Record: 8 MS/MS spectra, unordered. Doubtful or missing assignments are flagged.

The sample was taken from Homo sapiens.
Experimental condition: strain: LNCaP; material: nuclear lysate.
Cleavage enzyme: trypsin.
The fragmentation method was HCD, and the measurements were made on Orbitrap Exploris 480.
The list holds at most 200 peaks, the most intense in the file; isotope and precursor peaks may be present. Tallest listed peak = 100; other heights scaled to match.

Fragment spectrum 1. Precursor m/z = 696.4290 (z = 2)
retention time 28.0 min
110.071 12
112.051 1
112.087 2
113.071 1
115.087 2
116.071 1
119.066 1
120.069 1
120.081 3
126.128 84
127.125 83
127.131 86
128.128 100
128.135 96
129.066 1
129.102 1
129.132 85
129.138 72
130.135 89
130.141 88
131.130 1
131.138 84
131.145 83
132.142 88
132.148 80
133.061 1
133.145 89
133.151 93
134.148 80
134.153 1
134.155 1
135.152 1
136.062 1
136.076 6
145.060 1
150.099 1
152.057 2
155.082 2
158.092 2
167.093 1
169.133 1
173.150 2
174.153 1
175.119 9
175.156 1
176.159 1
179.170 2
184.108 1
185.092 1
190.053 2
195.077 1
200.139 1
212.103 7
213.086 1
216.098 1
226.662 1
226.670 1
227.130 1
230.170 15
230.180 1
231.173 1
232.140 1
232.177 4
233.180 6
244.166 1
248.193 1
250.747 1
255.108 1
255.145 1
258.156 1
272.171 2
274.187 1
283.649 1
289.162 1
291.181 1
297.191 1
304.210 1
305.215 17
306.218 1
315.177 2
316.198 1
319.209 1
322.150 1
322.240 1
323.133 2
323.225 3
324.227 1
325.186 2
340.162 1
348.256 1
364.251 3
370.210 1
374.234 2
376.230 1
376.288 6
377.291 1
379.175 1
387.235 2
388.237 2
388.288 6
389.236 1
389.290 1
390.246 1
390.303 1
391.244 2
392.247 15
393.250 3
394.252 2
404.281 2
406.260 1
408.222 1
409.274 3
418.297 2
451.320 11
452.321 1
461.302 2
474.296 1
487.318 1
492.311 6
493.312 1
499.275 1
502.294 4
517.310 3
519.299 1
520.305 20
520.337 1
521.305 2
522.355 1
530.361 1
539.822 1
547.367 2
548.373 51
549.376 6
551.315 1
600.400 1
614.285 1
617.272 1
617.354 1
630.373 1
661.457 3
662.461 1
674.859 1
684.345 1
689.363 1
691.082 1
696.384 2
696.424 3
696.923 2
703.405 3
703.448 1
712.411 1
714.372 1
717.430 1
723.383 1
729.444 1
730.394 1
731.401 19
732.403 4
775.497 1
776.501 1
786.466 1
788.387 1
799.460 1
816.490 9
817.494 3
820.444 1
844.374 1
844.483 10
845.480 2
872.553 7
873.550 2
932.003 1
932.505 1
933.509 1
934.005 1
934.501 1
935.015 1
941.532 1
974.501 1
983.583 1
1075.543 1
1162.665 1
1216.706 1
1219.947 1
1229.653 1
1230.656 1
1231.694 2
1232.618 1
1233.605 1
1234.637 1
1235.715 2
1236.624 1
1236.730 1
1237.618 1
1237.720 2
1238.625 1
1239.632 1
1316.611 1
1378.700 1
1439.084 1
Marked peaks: reporter ion (128.128) | reporter ion (128.135) | reporter ion (133.151) | reporter ion (130.135) | reporter ion (133.145) | reporter ion (132.142) | reporter ion (130.141) | reporter ion (127.131) | reporter ion (129.132) | reporter ion (131.138) | reporter ion (126.128) | reporter ion (131.145) | reporter ion (127.125) | reporter ion (132.148) | reporter ion (134.148) | reporter ion (129.138) | y2 (548.373) | b2 (520.305) | b4 (731.401) | intact tag (305.215) | b1 (392.247) | y1 (451.320) | b5 (844.483) | a5 (816.490) | y5 (872.553) | int(PN) (212.103) | a2 (492.311) | y2 M+1 (549.376) | b2-H2O (502.294) | b4 M+1 (732.403) | a1 (364.251) | y3 (661.457) | a4 (703.405) | p++ (696.424) | a5 M+1 (817.494) | b1 M+1 (393.250) | int(PNI) (325.186) | b5 M+1 (845.480) | b2 M+1 (521.305) | p++ M+1 (696.923) | y5 M+1 (873.550) | y1 M+1 (452.321) | y2-H2O (530.361) | b4-NH3 (714.372) | intact tag M+1 (306.218) | y4 (775.497) | int(PN-CO) (184.108) | y6-NH3 (983.583) | reporter ion (135.152) | reporter ion (134.155) | reporter ion (134.153) | a2 M+1 (493.312) | y3 M+1 (662.461) | y4 M+1 (776.501) | b3 (617.354) | int(QPN) (340.162) | b6 (941.532)
Proposed peptide: (tmtpro)-SQPNIPK(tmtpro) 99%

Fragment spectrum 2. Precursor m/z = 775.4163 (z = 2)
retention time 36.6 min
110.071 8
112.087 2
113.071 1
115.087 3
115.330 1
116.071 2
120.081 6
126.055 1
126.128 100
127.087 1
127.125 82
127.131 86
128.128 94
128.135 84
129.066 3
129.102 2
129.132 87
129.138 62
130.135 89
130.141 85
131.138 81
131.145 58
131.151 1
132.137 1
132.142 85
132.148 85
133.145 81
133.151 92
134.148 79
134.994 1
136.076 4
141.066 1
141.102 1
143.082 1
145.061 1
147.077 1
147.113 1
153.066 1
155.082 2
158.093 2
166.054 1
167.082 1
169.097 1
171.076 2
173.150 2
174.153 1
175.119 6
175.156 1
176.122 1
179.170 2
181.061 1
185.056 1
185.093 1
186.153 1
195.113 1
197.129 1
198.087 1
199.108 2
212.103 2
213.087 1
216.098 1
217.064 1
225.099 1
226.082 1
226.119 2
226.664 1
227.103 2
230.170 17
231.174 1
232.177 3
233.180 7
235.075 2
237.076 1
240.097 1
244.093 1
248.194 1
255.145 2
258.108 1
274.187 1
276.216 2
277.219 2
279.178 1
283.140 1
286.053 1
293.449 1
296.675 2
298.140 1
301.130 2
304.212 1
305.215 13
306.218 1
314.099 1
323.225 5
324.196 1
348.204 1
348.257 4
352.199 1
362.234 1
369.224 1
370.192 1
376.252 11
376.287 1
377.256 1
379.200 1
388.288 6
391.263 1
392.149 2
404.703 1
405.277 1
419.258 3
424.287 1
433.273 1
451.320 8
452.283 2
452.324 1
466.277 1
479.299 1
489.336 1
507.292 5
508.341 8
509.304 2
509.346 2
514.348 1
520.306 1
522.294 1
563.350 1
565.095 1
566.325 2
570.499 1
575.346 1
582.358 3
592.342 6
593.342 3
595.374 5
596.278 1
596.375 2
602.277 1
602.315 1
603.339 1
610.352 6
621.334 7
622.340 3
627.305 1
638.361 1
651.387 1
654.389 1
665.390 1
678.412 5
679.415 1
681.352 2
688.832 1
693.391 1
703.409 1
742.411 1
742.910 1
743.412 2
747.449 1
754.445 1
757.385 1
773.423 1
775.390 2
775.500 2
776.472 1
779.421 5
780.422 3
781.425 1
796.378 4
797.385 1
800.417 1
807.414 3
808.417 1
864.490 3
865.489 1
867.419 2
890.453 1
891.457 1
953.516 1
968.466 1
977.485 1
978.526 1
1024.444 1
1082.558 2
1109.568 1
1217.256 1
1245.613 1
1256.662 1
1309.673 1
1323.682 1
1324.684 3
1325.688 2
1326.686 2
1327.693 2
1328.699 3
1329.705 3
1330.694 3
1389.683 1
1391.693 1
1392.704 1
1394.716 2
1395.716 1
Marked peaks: reporter ion (126.128) | reporter ion (128.128) | reporter ion (133.151) | reporter ion (130.135) | reporter ion (129.132) | reporter ion (127.131) | reporter ion (130.141) | reporter ion (132.142) | reporter ion (132.148) | reporter ion (128.135) | reporter ion (127.125) | reporter ion (133.145) | reporter ion (131.138) | reporter ion (134.148) | reporter ion (129.138) | reporter ion (131.145) | intact tag (305.215) | y1 (451.320) | immonium F (120.081) | b4 (796.378) | b1 (419.258) | y2 (582.358) | b2 (566.325) | b5 (867.419) | b3 (681.352) | reporter ion (132.137) | b6 (968.466) | intact tag M+1 (306.218) | y4 (754.445) | y3-H2O (665.390) | a1 (391.263) | reporter ion (131.151) | b4 M+1 (797.385) | y1 M+1 (452.324)
Proposed peptide: (tmtpro)-NFDDATMK(tmtpro) 90%

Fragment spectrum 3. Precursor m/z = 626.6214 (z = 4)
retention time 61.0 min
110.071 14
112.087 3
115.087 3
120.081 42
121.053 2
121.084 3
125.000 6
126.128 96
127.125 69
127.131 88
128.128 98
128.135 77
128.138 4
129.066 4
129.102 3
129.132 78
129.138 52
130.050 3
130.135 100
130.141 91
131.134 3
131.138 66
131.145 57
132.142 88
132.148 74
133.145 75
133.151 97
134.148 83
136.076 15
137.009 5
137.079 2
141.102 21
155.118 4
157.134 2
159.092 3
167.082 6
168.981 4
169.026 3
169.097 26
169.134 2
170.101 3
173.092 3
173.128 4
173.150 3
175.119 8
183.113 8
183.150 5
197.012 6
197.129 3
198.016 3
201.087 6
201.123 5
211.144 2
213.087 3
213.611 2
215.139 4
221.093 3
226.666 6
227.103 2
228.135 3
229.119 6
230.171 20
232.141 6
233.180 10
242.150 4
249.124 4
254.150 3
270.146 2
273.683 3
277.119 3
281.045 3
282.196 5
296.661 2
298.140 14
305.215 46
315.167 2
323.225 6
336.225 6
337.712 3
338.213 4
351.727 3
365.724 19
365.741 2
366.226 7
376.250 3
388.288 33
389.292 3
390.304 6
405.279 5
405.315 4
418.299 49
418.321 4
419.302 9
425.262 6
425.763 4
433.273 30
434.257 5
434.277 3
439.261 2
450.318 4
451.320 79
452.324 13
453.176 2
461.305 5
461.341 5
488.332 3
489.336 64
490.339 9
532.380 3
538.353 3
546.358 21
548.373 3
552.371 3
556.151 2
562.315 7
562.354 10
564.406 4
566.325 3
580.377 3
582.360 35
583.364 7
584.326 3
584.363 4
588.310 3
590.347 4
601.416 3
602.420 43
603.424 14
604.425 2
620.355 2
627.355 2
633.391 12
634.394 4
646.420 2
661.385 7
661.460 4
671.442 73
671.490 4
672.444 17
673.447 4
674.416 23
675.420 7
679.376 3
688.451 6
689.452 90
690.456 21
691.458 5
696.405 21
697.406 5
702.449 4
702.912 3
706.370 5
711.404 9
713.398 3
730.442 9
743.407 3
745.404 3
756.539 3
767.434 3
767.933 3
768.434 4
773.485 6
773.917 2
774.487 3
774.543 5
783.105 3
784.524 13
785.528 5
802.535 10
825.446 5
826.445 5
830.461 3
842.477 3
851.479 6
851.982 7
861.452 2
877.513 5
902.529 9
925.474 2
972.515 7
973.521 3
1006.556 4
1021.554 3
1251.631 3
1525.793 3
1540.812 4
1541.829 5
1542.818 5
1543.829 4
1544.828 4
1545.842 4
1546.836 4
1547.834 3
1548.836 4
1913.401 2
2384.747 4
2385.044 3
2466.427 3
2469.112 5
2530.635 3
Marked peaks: reporter ion (130.135) | reporter ion (128.128) | reporter ion (133.151) | reporter ion (126.128) | reporter ion (130.141) | b4 (689.452) | reporter ion (127.131) | reporter ion (132.142) | reporter ion (134.148) | y1 (451.320) | reporter ion (129.132) | reporter ion (128.135) | reporter ion (133.145) | reporter ion (132.148) | b4-H2O (671.442) | reporter ion (127.125) | reporter ion (131.138) | b2 (489.336) | reporter ion (131.145) | reporter ion (129.138) | b1 (418.299) | intact tag (305.215) | b3 (602.420) | immonium F (120.081) | y2 (582.360) | int(PA) (169.097) | int(PA-CO) (141.102) | b4 M+1 (690.456) | y3 (696.405) | b4-H2O M+1 (672.444) | int(PAE) (298.140) | b3 M+1 (603.424) | y1 M+1 (452.324) | b5-H2O (784.524) | int(AEK(tmtpro)) (633.391) | int(EK(tmtpro)) (562.354) | b5 (802.535) | int(PAEK(tmtpro)) (730.442) | b2 M+1 (490.339) | b1 M+1 (419.302) | int(LS-H2O) (183.113) | y2 M+1 (583.364) | y9++ M+1 (851.982) | y5 (972.515) | a1 (390.304) | y9++ (851.479) | int(AE) (201.087) | int(LS) (201.123) | int(IP-CO) (183.150) | b4 M+2 (691.458) | int(PAEK(tmtpro)F) (877.513) | a2 (461.341) | y3 M+1 (697.406) | b5-H2O M+1 (785.528) | y4 (825.446) | a5 (774.543) | y4 M+1 (826.445) | int(LS-CO) (173.128) | a4 (661.460) | reporter ion (128.138) | int(FE-CO) (249.124) | y2 M+2 (584.363) | int(AEK(tmtpro)) M+1 (634.394) | y7++ M+2 (768.434) | b4-H2O M+2 (673.447) | int(PAEK(tmtpro)FE) (1006.556) | int(FE) (277.119) | immonium F M+1 (121.084) | y7++ (767.434) | y3-NH3 (679.376) | y6++ (702.912) | int(PA) M+1 (170.101) | int(K(tmtpro)F) (580.377) | reporter ion (131.134) | y5 M+1 (973.521) | y9-H2O++ (842.477) | y7++ M+1 (767.933) | int(AE-CO) (173.092) | b3 M+2 (604.425) | int(IP) (211.144)
Proposed peptide: (tmtpro)-LALSIPAEK(tmtpro)FENMK(tmtpro) 99%

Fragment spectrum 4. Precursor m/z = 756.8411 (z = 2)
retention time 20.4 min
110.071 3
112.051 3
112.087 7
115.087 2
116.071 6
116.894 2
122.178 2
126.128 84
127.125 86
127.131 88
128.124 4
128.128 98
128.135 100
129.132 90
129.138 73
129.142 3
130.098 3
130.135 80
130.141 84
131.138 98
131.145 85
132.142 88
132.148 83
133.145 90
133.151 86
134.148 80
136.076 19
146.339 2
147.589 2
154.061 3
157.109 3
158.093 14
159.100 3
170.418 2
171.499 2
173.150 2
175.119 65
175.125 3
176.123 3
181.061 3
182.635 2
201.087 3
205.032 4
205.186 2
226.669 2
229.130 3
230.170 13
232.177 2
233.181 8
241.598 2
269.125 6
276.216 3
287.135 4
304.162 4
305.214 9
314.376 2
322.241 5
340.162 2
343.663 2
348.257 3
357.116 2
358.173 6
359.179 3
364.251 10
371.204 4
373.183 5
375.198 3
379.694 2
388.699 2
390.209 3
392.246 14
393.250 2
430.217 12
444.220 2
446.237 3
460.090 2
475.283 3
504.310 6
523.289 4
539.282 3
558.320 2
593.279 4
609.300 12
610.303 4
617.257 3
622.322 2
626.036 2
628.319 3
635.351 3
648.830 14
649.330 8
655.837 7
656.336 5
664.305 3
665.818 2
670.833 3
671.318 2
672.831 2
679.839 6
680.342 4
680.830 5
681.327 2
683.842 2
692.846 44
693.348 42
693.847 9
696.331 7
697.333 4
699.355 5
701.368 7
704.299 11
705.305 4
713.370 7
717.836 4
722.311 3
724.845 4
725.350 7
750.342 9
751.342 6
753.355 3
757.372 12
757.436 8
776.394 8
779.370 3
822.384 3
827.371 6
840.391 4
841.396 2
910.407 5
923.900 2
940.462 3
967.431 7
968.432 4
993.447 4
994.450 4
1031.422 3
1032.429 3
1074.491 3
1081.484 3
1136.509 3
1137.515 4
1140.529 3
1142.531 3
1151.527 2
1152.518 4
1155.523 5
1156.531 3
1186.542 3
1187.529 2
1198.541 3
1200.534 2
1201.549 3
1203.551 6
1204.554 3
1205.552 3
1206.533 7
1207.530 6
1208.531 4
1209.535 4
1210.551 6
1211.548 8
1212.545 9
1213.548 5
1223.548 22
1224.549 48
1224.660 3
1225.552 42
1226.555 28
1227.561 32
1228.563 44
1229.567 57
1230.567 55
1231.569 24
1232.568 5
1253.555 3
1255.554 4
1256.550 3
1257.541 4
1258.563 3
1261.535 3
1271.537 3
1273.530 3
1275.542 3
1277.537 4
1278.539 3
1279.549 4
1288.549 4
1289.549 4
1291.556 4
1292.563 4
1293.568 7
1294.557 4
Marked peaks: reporter ion (128.135) | reporter ion (131.138) | reporter ion (128.128) | reporter ion (129.132) | reporter ion (133.145) | reporter ion (127.131) | reporter ion (132.142) | reporter ion (127.125) | reporter ion (133.151) | reporter ion (131.145) | reporter ion (126.128) | reporter ion (130.141) | reporter ion (132.148) | reporter ion (134.148) | reporter ion (130.135) | reporter ion (129.138) | y1 (175.119) | immonium Y (136.076) | b1 (392.246) | y1-NH3 (158.093) | y5 (609.300) | a1 (364.251) | intact tag (305.214) | immonium R-NH3 (112.087) | y6 (696.331) | y3-NH3 (358.173) | y7 (827.371) | y8-CH4SO (910.407) | y2-NH3 (287.135) | reporter ion (128.124) | b8 (1209.535) | y6 M+1 (697.333) | p-CH4SO++ (724.845) | b5-CH4SO (840.391) | y5 M+1 (610.303) | y2 (304.162) | y3 (375.198) | reporter ion (129.142) | b4-CH4SO (753.355) | b7-CH4SO (1074.491) | b2 (539.282) | y1 M+1 (176.123) | b2-CH4SO (475.283) | y4 (446.237) | y1-H2O (157.109) | b3-CH4SO (622.322) | b5-CH4SO M+1 (841.396) | b1 M+1 (393.250)
Proposed peptide: (tmtpro)-SM(ox)M(ox)MSYAAER 80% / (tmtpro)-SM(ox)MM(ox)SYAAER 10% / (tmtpro)-SMM(ox)M(ox)SYAAER 10%
Positional isomers that this scan does not fully resolve.

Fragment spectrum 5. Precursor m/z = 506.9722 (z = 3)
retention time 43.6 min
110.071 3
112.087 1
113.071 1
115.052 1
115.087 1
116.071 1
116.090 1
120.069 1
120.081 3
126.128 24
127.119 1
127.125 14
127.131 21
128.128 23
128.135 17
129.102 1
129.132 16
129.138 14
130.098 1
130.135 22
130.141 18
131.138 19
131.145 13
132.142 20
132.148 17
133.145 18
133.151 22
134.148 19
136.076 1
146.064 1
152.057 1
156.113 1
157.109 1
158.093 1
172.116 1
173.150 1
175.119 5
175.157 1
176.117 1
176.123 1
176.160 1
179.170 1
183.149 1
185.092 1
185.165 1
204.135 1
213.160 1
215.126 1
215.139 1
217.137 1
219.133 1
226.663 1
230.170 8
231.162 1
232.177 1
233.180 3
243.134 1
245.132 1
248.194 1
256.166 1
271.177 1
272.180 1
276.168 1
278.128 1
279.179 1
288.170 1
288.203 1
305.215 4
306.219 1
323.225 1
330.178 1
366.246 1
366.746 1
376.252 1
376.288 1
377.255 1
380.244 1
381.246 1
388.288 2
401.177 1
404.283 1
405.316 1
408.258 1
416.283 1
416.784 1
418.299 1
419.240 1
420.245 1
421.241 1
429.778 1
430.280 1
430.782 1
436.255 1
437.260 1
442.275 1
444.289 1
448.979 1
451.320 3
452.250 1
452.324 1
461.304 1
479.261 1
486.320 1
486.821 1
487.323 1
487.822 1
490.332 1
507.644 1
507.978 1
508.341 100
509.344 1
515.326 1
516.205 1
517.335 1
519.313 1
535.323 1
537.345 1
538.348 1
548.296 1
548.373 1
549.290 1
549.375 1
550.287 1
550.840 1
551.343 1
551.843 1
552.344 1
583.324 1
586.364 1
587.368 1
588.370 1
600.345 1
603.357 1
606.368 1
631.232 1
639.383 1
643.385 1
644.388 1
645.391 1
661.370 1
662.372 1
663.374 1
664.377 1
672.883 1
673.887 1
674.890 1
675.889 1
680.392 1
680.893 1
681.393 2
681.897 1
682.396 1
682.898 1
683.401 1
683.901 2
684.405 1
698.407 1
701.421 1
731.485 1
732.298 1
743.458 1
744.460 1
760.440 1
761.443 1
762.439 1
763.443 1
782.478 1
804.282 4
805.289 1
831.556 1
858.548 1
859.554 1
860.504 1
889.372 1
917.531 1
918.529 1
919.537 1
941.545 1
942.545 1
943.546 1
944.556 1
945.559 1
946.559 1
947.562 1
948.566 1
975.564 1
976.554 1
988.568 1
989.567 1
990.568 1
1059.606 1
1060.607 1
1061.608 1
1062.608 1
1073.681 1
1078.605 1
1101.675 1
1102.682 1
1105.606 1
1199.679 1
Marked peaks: reporter ion (126.128) | reporter ion (128.128) | reporter ion (130.135) | reporter ion (133.151) | reporter ion (127.131) | reporter ion (132.142) | reporter ion (131.138) | reporter ion (134.148) | reporter ion (130.141) | reporter ion (133.145) | reporter ion (132.148) | reporter ion (128.135) | reporter ion (129.132) | reporter ion (127.125) | reporter ion (129.138) | reporter ion (131.145) | y1 (175.119) | intact tag (305.215) | y1-NH3 (158.093) | b4-NH3 (643.385) | immonium R-NH3 (112.087) | y2-NH3 (271.177) | b4-NH3 M+1 (644.388) | b2-NH3 (515.326) | y3 (419.240) | y1 M+1 (176.123) | y5 (661.370) | y2 (288.203) | b7++ (486.320) | b6++ (429.778) | b3-NH3 (586.364) | b1++ (231.162) | y1-H2O (157.109) | b4-NH3 M+2 (645.391) | b6 (858.548) | y2-NH3 M+1 (272.180) | b6 M+1 (859.554) | b5++ (380.244) | y6 (760.440) | intact tag M+1 (306.219) | b3-NH3 M+1 (587.368) | b8++ (550.840) | reporter ion (127.119)
Proposed peptide: (tmtpro)-RAAGVVLEMIR 90%

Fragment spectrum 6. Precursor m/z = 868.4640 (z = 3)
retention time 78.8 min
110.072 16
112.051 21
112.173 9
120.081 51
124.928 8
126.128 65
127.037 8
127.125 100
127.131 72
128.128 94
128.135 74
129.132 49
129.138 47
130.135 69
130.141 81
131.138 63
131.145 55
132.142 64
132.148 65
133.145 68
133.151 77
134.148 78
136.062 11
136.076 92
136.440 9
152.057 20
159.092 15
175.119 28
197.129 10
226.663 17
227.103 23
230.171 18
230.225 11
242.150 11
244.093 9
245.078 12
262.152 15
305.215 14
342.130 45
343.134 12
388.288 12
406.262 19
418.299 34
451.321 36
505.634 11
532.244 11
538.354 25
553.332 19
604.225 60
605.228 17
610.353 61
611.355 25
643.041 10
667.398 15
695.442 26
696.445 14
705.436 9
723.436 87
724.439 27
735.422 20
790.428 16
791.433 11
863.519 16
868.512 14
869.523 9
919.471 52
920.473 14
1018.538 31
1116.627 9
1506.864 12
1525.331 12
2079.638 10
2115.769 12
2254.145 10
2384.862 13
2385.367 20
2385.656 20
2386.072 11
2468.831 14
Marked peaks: reporter ion (127.125) | reporter ion (128.128) | immonium Y (136.076) | reporter ion (130.141) | reporter ion (134.148) | reporter ion (133.151) | reporter ion (128.135) | reporter ion (127.131) | reporter ion (130.135) | reporter ion (133.145) | reporter ion (126.128) | reporter ion (132.148) | reporter ion (132.142) | reporter ion (131.138) | reporter ion (131.145) | b6 (919.471) | reporter ion (129.132) | reporter ion (129.138) | y1 (451.321) | b1 (418.299) | b7 (1018.538) | y2 (538.354) | y5 (863.519) | b5 (790.428) | y3 (667.398) | b6 M+1 (920.473) | intact tag (305.215) | b5 M+1 (791.433)
Proposed peptide: (tmtpro)-IGEDAEVLMSLYDPVESK(tmtpro) 90%

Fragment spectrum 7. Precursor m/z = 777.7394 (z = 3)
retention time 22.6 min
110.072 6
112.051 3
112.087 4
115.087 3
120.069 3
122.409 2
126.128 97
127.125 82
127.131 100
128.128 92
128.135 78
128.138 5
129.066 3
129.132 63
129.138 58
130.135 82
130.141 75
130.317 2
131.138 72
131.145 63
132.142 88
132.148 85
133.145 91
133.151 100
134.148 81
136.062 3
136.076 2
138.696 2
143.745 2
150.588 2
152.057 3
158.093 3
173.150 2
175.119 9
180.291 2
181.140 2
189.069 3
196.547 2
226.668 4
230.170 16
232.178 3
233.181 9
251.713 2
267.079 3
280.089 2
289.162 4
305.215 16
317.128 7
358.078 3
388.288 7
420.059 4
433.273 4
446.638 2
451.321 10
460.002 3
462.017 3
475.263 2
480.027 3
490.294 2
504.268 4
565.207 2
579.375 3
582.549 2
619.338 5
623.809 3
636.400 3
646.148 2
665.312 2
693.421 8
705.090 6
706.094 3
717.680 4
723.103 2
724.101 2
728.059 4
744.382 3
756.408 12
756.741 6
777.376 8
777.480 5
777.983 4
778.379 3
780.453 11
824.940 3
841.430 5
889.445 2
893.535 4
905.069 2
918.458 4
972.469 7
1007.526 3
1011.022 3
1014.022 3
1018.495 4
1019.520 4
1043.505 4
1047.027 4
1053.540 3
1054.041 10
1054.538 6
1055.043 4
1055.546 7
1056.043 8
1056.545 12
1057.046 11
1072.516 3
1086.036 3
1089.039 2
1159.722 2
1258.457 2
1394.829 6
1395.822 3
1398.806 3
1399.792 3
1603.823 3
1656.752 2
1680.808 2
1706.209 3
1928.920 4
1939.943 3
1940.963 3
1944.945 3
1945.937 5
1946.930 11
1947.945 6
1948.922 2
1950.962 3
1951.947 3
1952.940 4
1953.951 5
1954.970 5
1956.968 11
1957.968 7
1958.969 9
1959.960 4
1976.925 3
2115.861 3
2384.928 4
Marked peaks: reporter ion (133.151) | reporter ion (127.131) | reporter ion (126.128) | reporter ion (128.128) | reporter ion (133.145) | reporter ion (132.142) | reporter ion (132.148) | reporter ion (130.135) | reporter ion (127.125) | reporter ion (134.148) | reporter ion (128.135) | reporter ion (130.141) | reporter ion (131.138) | reporter ion (129.132) | reporter ion (131.145) | reporter ion (129.138) | intact tag (305.215) | p-CH4SO+++ (756.408) | y5 (780.453) | y1 (451.321) | y4 (693.421) | p-CH4SO+++ M+1 (756.741) | b3 (619.338) | reporter ion (128.138) | immonium R-NH3 (112.087) | b1 (433.273) | b6-NH3 (1018.495) | y6 (893.535) | y3 (636.400) | y2 (579.375) | b2 (490.294) | b5-NH3 (889.445)
Proposed peptide: (tmtpro)-QGEMREM(ox)QQLSGGQK(tmtpro) 85% / (tmtpro)-QGEM(ox)REMQQLSGGQK(tmtpro) 5%
Positional isomers that this scan does not fully resolve.

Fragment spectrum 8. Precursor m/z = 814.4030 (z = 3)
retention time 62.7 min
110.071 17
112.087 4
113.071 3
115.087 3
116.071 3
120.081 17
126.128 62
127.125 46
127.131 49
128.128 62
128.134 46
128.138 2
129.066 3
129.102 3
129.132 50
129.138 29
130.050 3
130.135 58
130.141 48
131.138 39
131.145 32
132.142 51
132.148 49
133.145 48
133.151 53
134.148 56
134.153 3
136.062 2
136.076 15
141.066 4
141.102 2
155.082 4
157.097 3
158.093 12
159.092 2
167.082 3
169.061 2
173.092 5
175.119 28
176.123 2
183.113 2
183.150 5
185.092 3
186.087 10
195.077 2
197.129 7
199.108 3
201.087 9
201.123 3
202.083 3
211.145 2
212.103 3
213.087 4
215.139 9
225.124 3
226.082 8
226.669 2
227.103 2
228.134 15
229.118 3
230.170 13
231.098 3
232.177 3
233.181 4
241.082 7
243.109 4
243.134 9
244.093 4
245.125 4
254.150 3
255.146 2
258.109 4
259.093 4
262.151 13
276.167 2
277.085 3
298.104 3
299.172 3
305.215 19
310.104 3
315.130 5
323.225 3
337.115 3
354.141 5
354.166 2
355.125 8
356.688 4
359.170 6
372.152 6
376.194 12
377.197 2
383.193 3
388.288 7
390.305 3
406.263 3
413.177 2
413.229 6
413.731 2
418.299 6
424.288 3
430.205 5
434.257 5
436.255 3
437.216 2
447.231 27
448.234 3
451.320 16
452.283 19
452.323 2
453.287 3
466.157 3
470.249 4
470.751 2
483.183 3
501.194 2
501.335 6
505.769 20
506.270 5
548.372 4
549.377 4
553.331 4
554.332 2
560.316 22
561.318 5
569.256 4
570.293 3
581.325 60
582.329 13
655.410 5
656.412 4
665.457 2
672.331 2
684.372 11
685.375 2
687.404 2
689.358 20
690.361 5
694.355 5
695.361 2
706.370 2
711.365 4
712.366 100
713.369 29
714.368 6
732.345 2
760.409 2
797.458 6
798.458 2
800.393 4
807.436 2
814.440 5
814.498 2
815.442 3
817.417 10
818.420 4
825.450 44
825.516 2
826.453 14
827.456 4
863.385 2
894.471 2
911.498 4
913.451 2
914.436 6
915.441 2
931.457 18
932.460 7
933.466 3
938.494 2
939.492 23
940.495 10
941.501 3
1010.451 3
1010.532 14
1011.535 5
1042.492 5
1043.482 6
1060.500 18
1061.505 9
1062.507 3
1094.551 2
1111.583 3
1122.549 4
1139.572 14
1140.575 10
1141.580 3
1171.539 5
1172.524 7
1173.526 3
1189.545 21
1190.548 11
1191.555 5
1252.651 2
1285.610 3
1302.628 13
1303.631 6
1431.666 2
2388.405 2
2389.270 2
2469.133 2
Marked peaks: b3 (712.366) | reporter ion (128.128) | reporter ion (126.128) | b2 (581.325) | reporter ion (130.135) | reporter ion (134.148) | reporter ion (133.151) | reporter ion (132.142) | reporter ion (129.132) | reporter ion (127.131) | reporter ion (132.148) | reporter ion (133.145) | reporter ion (130.141) | reporter ion (128.134) | reporter ion (127.125) | b4 (825.450) | reporter ion (131.138) | reporter ion (131.145) | b3 M+1 (713.369) | reporter ion (129.138) | y1 (175.119) | y4 (447.231) | b5 (939.492) | y5 (560.316) | y10 (1189.545) | y6 (689.358) | intact tag (305.215) | b1 (452.283) | y9 (1060.500) | y8 (931.457) | immonium F (120.081) | int(LN) (228.134) | b6 (1010.532) | b7 (1139.572) | b4 M+1 (826.453) | y2 (262.151) | y11 (1302.628) | b2 M+1 (582.329) | y1-NH3 (158.093) | y3 (376.194) | y10 M+1 (1190.548) | a3 (684.372) | y7 (817.417) | int(NA) (186.087) | b5 M+1 (940.495) | b7 M+1 (1140.575) | int(AE) (201.087) | int(EL) (243.134) | int(EL-CO) (215.139) | y9 M+1 (1061.505) | int(EN-H2O) (226.082) | int(EE-H2O) (241.082) | y10-NH3 (1172.524) | y8 M+1 (932.460) | int(ENQ) (372.152) | y9-NH3 (1043.482) | b3 M+2 (714.368) | a4 (797.458) | y8-NH3 (914.436) | y3-NH3 (359.170) | y11 M+1 (1303.631) | b3-H2O (694.355) | y9-H2O (1042.492) | y4-NH3 (430.205) | y10-H2O (1171.539) | b6 M+1 (1011.535) | int(AE-CO) (173.092) | y10 M+2 (1191.555) | y5 M+1 (561.318) | int(ENQ-H2O) (354.141) | int(NAE) (315.130) | y6 M+1 (690.361) | int(QE) (258.109) | int(EN) (244.093) | int(NQ) (243.109) | y2-NH3 (245.125) | immonium R-NH3 (112.087) | a5 (911.498) | y7-NH3 (800.393) | b7-NH3 (1122.549) | y7 M+1 (818.420) | b4 M+2 (827.456) | a2 (553.331) | int(EE) (259.093) | int(EL-H2O) (225.124) | b1 M+1 (453.287) | y10-NH3 M+1 (1173.526) | b7 M+2 (1141.580) | a7 (1111.583) | y11-NH3 (1285.610) | reporter ion (134.153) | a1 (424.288) | y4 M+1 (448.234) | int(EE-CO) (231.098) | y8 M+2 (933.466) | int(NS) (202.083) | int(LNA) (299.172) | b5 M+2 (941.501) | y9 M+2 (1062.507) | a4 M+1 (798.458) | int(EENQ) (501.194) | y8-NH3 M+1 (915.441) | a2 M+1 (554.332) | y1 M+1 (176.123) | b3-H2O M+1 (695.361) | a3 M+1 (685.375) | b4-H2O (807.436) | y8-H2O (913.451) | y3 M+1 (377.197) | y12 (1431.666) | reporter ion (128.138) | b8 (1252.651) | y6-NH3 (672.331)
Proposed peptide: (tmtpro)-FEMLNAELEENQELANSR 99%